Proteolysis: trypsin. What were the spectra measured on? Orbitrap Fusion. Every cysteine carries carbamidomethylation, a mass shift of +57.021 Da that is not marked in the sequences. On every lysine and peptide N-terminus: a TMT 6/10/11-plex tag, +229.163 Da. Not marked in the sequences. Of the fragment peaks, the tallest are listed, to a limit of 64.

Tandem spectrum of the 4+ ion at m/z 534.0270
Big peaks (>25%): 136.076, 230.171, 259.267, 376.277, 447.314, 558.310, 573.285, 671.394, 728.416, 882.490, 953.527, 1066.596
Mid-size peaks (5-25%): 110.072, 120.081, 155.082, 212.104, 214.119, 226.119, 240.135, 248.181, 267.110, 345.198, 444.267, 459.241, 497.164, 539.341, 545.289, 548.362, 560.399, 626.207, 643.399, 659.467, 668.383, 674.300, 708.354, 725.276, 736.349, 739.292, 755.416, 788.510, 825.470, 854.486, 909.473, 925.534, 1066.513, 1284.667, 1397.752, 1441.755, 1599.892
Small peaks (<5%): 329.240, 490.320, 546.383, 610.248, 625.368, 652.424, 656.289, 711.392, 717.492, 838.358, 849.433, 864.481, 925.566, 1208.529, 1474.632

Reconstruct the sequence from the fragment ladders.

A neutral mass of 2132.079 Da follows from the precursor at m/z 534.0270 with charge 4+.

y ladder as read from the C-terminus, with water plus a proton (19.018) as the base:
y1 376.277: +357.259 = K(+229.16)
y2 447.314: +71.037 = A
y3 560.399: +113.085 = L/I
y4 659.467: +99.068 = V
y5 788.510: +129.043 = E
y6 925.566: +137.056 = H
y ion 1284.667: +359.101 = residues left unassigned
y ion 1397.752: +113.085 = L/I
Step from the final y ion to the whole peptide (MH+): 735.33 = residues left unassigned

Series: b; read from: N-terminus; start: a proton (1.007):
b1 345.198: +344.191 = D with the terminal +229.16
b2 459.241: +114.043 = N
b3 573.285: +114.044 = N
b4 736.349: +163.064 = Y
b5 849.433: +113.084 = L/I
b ion 1208.529: +359.096 = residues left unassigned
b ion 1474.632: +266.103 = perhaps E + H (order unknown)

From these steps alone: DNNYL(359.096 Da)HEVLAK. Read L as L or I.

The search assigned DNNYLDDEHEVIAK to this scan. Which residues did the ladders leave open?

Gap 359.096 -> DDE (359.096)
Whole peptide: calculated 2132.079 Da, measured 2132.079.

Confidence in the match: 0.99
Peak annotations: 573.285 b3, 376.277 y1, 136.076 imm(Y), 447.314 y2, 230.171 intact tag, 560.399 y3, 659.467 y4, 110.072 imm(H), 788.510 y5, 545.289 a3, 459.241 b2, 736.349 b4, 1397.752 y10, 497.164 int(DDEH), 708.354 a4, 1284.667 y9, 345.198 b1, 1208.529 b8, 849.433 b5, 1474.632 b10, 925.566 y6